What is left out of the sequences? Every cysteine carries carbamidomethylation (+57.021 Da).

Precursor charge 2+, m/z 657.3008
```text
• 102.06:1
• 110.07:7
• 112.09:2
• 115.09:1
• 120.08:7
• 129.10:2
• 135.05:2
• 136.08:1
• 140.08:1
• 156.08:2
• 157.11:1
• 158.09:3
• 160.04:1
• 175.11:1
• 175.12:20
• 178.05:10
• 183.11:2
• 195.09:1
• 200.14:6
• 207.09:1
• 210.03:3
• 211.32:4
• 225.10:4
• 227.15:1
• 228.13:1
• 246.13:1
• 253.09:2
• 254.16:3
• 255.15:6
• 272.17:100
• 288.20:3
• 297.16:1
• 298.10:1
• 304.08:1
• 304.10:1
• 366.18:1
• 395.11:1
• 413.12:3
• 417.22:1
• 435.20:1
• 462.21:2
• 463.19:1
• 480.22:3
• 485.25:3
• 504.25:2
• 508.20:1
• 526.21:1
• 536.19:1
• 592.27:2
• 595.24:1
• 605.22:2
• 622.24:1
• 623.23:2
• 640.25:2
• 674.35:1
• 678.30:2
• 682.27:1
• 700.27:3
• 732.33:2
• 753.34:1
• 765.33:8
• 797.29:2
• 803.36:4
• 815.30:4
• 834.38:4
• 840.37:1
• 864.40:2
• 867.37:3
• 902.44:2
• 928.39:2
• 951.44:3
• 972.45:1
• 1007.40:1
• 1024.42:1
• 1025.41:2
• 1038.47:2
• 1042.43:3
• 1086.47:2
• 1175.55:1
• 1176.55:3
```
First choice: NLN(deam)HCISSDPR
Match confidence: high
PTMs: deamidation on N3
Elemental formula: C52H84N18O20S
Theoretical neutral mass: 1312.5830 Da
Share of listed intensity explained: 63%
Bond coverage: 7 of 10
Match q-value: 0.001
Protein match: Histone deacetylase 4 (HDAC4, P56524)
Residues: 190-200
Protein's organism: Homo sapiens
Stretches of unproven order: N1-L2, N3-H4, S8-D9
Assigned peaks:
mz,ion
110.07,H immonium
112.09,R-NH3 immonium
157.11,y1-H2O
158.09,y1-NH3
175.12,y1
200.14,a2
225.10,internal N(deam)H-CO
228.13,b2
253.09,internal N(deam)H
254.16,y2-H2O
255.15,y2-NH3
272.17,y2
298.10,internal HC
366.18,internal LN(deam)H
413.12,internal N(deam)HC
462.21,b4-H2O
463.19,b4-NH3
480.22,b4
526.21,internal LN(deam)HC
622.24,b5-H2O
623.23,b5-NH3
640.25,b5
674.35,y6
753.34,b6
834.38,y7
840.37,b7
1024.42,b9-H2O
1025.41,b9-NH3
1042.43,b9
1086.47,y9

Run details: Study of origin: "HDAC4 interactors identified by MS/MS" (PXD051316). The material is from Homo sapiens. Conditions of this sample: strain: SK-LMS-1; material: cell lysate; genotype: HDAC4-GFP expression; treatment: HDAC4-GFP pull-down (GFP-Trap beads); extract: immunoprecipitate, in-gel trypsin digest; method: nano LC-MS/MS, Top20 data-dependent acquisition. Proteins were cut into peptides with trypsin. Fragmentation mode: HCD.